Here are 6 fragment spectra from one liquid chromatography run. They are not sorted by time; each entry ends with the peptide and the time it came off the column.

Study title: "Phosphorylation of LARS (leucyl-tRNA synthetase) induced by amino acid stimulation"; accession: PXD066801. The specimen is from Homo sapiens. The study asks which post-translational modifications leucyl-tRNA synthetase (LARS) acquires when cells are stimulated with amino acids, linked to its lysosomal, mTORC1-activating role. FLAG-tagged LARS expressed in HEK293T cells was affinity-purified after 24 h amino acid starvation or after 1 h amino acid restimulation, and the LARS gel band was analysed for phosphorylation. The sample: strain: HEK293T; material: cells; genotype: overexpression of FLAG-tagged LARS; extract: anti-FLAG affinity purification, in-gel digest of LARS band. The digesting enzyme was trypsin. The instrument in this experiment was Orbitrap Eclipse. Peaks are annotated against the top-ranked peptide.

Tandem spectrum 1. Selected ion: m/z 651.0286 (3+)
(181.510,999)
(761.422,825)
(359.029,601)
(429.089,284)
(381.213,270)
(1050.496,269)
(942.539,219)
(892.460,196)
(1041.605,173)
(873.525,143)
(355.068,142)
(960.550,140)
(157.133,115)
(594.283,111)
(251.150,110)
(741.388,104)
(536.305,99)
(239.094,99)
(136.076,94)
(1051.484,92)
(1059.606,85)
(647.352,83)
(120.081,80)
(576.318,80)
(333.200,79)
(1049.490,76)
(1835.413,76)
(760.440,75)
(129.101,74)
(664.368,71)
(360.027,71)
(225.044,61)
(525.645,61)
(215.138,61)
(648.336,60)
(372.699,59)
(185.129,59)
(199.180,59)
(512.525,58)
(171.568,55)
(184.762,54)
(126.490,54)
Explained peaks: y(4) at 536.305 | y(5) +Q at 664.368 | y(6) +P at 761.422 | y(6)^2+ at 381.213 | y(7) +M at 892.460 | b(2) +AI at 185.129 | b(6) at 647.352 | b(7) +L at 760.440 | b(8) +L at 873.525 | b(9) +S at 960.550 | b(10) +V at 1059.606 | y(1)-H2O at 129.101 | y(6)-NH3^2+ at 372.699 | b(9)-H2O at 942.539 | b(10)-H2O at 1041.605 | a(2) at 157.133 | int(HL) at 251.150 | Imm-F at 120.081
Rank 1: AIDPHLLLSVMPQLEFK
Chance of being right: 99%
Eluted at 127.4 min

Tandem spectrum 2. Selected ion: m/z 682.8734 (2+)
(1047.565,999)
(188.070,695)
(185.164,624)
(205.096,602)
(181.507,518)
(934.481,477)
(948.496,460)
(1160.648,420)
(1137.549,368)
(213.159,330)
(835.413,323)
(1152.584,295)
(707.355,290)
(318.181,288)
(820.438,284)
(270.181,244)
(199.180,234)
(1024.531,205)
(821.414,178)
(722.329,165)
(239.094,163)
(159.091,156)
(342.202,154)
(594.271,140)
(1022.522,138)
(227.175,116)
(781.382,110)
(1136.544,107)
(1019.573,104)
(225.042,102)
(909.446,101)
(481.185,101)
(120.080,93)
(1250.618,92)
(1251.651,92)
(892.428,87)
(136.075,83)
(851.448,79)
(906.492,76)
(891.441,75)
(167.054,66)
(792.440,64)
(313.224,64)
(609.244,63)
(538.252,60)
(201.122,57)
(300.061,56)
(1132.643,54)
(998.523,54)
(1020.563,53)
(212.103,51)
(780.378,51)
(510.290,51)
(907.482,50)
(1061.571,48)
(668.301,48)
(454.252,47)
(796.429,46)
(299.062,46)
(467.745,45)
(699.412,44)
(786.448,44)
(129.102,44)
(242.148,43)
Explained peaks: y(1) +W at 205.096 | y(2) +L at 318.181 | y(6) at 796.429 | y(8) +PM at 1024.531 | y(10) +GA at 1152.584 | y(11) +V at 1251.651 | b(2) +IV at 213.159 | b(3) +G at 270.181 | b(9) at 934.481 | b(9)^2+ at 467.745 | b(10) +L at 1047.565 | b(11) +L at 1160.648 | a(2) at 185.164 | a(9) at 906.492 | a(10) at 1019.573 | int(LL-CO) at 199.180 | int(LL) at 227.175 | int(DLL) at 342.202 | int(PMHD) at 481.185 | int(PMHDL) at 594.271 | int(PMHDLL) at 707.355 | Imm-W at 159.091
Rank 1: IVGAPMHDLLLW
Chance of being right: 99%
Eluted at 123.7 min

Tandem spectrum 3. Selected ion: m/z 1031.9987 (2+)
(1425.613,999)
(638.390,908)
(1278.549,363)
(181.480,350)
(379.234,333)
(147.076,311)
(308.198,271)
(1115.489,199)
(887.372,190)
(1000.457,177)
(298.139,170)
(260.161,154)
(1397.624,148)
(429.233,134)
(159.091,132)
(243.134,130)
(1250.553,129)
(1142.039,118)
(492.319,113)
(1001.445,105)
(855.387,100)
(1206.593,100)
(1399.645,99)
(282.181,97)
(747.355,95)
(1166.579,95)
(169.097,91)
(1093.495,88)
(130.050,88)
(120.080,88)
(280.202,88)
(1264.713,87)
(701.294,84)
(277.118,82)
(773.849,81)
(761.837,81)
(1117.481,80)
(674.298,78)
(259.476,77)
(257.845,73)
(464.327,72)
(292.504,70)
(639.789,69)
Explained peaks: y(1) +Q at 147.076 | y(2) +I at 260.161 | y(6) at 638.390 | b(6) at 701.294 | b(7) +W at 887.372 | b(8) +L at 1000.457 | b(9) +D at 1115.489 | b(10) +Y at 1278.549 | b(11) +F at 1425.613 | b(12)^2+ +P at 761.837 | y(1)-NH3 at 130.050 | y(2)-NH3 at 243.134 | a(10) at 1250.553 | a(11) at 1397.624 | int(PLA) at 282.181 | int(PPL) at 308.198 | int(PPLA) at 379.234 | int(PPLAI) at 492.319 | Imm-F at 120.080 | Imm-W at 159.091
Rank 1: FSEAEHWLDYFPPLAIQ
Chance of being right: 98%
Eluted at 132.7 min

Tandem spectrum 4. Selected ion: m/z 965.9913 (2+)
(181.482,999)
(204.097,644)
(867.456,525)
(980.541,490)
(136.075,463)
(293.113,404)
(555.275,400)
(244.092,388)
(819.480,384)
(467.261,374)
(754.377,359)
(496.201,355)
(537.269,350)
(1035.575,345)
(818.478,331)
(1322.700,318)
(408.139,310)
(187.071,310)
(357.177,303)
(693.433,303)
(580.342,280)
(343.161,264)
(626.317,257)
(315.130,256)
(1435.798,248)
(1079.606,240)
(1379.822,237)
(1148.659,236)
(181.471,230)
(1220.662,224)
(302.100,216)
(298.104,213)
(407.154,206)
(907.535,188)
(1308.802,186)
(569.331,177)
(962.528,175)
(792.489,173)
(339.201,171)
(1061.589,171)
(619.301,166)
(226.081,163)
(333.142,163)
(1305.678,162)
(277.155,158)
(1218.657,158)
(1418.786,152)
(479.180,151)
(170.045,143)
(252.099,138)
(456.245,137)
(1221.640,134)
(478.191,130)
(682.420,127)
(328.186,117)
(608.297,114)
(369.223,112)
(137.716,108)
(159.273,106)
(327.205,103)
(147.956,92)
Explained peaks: y(2) +NA at 204.097 | y(3) +E at 333.142 | y(4) +Y at 496.201 | y(11) at 1305.678 | b(6) at 555.275 | b(7) +A at 626.317 | b(8) +Q at 754.377 | b(9) +L at 867.456 | b(10) +L at 980.541 | b(11) +V at 1079.606 | b(13) +DQ at 1322.700 | b(14) +I at 1435.798 | y(2)-NH3 at 187.071 | y(3)-H2O at 315.130 | y(4)-H2O at 478.191 | y(4)-NH3 at 479.180 | b(6)-H2O at 537.269 | b(7)-H2O at 608.297 | b(10)-H2O at 962.528 | b(11)-H2O at 1061.589 | int(DQ) at 244.092 | int(IY) at 277.155 | int(YE) at 293.113 | int(LVD) at 328.186 | int(PGLA) at 339.201 | int(VDQ) at 343.161 | int(DQI) at 357.177 | int(YEN) at 407.154 | int(LVDQ) at 456.245 | int(PGLAQ) at 467.261 | int(PGLAQL) at 580.342 | Imm-Y at 136.075
Rank 1: ASEPGLAQLLVDQIYENA
Chance of being right: 99%
Eluted at 138.8 min

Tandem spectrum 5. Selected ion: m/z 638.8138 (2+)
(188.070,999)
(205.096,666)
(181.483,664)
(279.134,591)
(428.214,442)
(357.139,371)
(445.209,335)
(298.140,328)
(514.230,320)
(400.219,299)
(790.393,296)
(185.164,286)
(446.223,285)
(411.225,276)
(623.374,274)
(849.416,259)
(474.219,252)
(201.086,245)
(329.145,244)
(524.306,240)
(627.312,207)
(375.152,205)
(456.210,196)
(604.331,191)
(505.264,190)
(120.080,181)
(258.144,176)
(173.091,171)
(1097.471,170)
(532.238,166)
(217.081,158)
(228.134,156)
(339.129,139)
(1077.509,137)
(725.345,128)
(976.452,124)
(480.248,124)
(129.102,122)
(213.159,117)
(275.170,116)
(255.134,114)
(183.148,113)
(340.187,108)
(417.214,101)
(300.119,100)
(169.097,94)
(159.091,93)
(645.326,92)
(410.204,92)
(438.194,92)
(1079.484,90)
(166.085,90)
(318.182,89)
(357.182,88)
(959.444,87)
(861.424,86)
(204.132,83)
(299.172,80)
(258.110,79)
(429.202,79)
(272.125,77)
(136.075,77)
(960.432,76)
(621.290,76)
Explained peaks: y(1) +W at 205.096 | y(2) +I at 318.182 | y(7) at 849.416 | b(2) +AE at 201.086 | b(3) +A at 272.125 | b(4) +G at 329.145 | b(5) +V at 428.214 | b(8) +PAE at 725.345 | b(10) +FS at 959.444 | b(5)-H2O at 410.204 | a(2) at 173.091 | a(5) at 400.219 | int(AGV) at 228.134 | int(EAG) at 258.110 | int(PAE) at 298.140 | int(PAEF) at 445.209 | int(PAEFS) at 532.238 | int(PAEFSI) at 645.326 | Imm-F at 120.080 | Imm-W at 159.091
Rank 1: AEAGVPAEFSIW
Chance of being right: 99%
Eluted at 125.7 min

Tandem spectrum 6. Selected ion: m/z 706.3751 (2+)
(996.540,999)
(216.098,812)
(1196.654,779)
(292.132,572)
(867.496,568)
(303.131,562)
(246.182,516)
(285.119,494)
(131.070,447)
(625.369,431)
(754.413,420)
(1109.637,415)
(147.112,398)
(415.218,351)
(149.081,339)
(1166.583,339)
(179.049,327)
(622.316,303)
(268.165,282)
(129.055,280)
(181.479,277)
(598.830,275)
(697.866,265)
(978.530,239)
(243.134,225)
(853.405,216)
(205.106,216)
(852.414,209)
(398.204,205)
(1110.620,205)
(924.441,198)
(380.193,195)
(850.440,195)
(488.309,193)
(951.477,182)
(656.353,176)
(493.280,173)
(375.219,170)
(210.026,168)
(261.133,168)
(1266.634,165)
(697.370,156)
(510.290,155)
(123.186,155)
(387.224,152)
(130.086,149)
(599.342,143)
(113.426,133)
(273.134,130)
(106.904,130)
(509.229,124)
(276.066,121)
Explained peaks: y(1) +K at 147.112 | y(2) +V at 246.182 | y(4) +IE at 488.309 | y(5) +H at 625.369 | y(6) +E at 754.413 | y(7) +L at 867.496 | y(8) +E at 996.540 | y(10) +SL at 1196.654 | y(10)^2+ at 598.830 | b(2) +TN at 216.098 | b(3) +S at 303.131 | b(8) at 924.441 | b(10) +IE at 1166.583 | y(1)-NH3 at 130.086 | y(8)-H2O at 978.530 | b(3)-H2O at 285.119 | b(4)-H2O at 398.204 | prec-H2O^2+ at 697.370 | prec-NH3^2+ at 697.866 | int(LE) at 243.134 | int(LEH) at 380.193 | int(LEHI) at 493.280
Rank 1: TNSLELEHIEVK
Chance of being right: 99%
Eluted at 56.6 min